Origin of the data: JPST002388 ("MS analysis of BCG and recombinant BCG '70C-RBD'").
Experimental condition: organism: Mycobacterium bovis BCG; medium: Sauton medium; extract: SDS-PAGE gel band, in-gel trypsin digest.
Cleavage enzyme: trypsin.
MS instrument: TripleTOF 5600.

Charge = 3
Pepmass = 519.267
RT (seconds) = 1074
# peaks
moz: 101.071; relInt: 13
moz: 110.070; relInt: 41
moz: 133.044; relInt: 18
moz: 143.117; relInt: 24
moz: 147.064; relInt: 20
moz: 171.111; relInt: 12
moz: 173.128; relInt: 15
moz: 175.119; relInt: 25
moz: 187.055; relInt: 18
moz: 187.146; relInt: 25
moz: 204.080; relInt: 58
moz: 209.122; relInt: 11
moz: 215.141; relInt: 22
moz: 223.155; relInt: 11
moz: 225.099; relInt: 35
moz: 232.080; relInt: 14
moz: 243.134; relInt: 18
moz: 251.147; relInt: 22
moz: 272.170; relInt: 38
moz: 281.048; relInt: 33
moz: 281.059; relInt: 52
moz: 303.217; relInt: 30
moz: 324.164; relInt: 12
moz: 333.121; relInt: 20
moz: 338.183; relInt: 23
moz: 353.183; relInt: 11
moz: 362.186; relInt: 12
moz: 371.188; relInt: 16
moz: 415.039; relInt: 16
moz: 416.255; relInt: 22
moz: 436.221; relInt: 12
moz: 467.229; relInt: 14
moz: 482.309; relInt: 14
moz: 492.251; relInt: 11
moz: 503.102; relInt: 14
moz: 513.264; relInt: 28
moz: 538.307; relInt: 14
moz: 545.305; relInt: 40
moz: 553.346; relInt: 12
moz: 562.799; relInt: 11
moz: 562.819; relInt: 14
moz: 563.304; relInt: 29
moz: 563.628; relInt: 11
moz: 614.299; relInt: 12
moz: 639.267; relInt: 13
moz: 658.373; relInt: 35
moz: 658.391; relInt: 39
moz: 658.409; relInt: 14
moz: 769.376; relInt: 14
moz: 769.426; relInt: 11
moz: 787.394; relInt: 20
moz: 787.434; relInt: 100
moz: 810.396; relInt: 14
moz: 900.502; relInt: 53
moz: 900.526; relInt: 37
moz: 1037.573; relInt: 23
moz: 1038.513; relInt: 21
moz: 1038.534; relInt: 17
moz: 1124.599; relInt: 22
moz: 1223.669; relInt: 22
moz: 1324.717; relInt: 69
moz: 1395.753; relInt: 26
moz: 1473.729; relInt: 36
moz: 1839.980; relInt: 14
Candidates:
  C[Carbamidomethyl]ATVSHLELEQLR	99%
Modified residues: carbamidomethylation on C1
Molecular formula: C65H110N20O22S
Intensity explained: 48%
Cleavages seen: 11 of 12
Neutral mass: 1554.779 Da
What each peak is: 175.119 y1, 416.255 y3, 545.305 y4, 658.391 y5, 787.434 y6, 900.526 y7, 1037.573 y8, 1124.599 y9, 562.799 y9++, 1223.669 y10, 1324.717 y11, 1395.753 y12, 333.121 b3, 769.376 b7, 769.426 y6-H2O, 133.044 a1, 204.080 a2, 513.264 p-H2O+++, 225.099 internal SH, 243.134 internal LE, 324.164 internal VSH, 338.183 internal SHL, 101.071 imm(Q), 110.070 imm(H)